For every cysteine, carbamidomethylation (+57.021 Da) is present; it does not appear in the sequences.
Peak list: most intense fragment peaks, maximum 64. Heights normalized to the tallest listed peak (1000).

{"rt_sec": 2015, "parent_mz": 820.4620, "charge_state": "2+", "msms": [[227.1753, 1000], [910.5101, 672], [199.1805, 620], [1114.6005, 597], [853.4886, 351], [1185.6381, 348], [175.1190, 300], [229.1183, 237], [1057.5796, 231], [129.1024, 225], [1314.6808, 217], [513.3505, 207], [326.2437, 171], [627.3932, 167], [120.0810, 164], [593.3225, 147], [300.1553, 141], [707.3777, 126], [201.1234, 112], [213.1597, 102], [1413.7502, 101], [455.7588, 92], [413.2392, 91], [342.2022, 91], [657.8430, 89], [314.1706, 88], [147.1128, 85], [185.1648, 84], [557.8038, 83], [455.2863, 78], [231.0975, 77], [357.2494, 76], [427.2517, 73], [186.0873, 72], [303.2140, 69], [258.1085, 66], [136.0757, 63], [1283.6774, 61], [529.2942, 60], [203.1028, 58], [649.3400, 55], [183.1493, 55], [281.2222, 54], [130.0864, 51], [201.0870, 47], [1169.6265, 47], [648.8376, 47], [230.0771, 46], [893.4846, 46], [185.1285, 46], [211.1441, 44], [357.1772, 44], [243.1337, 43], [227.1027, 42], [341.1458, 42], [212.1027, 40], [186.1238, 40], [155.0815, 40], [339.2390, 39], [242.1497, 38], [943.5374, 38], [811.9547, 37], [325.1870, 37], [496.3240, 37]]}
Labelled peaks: none
Possible sequences: unidentified
Precursor neutral mass: 1638.909 Da

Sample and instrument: The specimen is from Aliivibrio salmonicida LFI1238. Recorded for this sample: strain: LFI1238; medium: minimal medium with 1% beta-chitin as sole carbon source; time: mid-exponential phase. For digestion, trypsin was used. Which instrument and fragmentation? Q Exactive and HCD.